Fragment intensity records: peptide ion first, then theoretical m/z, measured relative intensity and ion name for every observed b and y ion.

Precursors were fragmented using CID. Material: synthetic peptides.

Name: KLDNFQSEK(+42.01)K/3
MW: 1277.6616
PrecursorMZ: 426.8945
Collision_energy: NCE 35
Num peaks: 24
147.113 10 y1
159.113 1 y2(2+)
223.634 1 y3(2+)
236.132 2 b4(2+)
242.186 18 b2
267.150 12 y4(2+)
309.666 9 b5(2+)
317.218 11 y2
331.179 10 y5(2+)
357.213 5 b3
373.695 73 b6(2+)
404.714 22 y6(2+)
417.211 100 b7(2+)
446.261 17 y3
461.735 5 y7(2+)
471.256 22 b4
481.733 5 b8(2+)
519.249 20 y8(2+)
533.293 93 y4
566.785 35 b9(2+)
575.791 23 y9(2+)
618.325 18 b5
661.352 6 y5
746.383 5 b6

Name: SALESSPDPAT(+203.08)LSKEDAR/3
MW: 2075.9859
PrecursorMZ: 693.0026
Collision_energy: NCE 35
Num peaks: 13
246.156 4 y2
272.160 5 b3
401.203 9 b4
488.235 4 b5
575.267 11 b6
645.830 8 y10(2+)
751.870 100 y12(2+)
795.386 35 y13(2+)
838.902 78 y14(2+)
858.912 3 b15(2+)
903.424 43 y15(2+)
916.426 3 b16(2+)
959.966 9 y16(2+)

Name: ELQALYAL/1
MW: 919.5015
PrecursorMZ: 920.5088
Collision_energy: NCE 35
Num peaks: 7
442.230 4 b4
550.324 3 y5
555.314 26 b5
678.382 5 y6
718.377 69 b6
789.414 100 b7
791.466 2 y7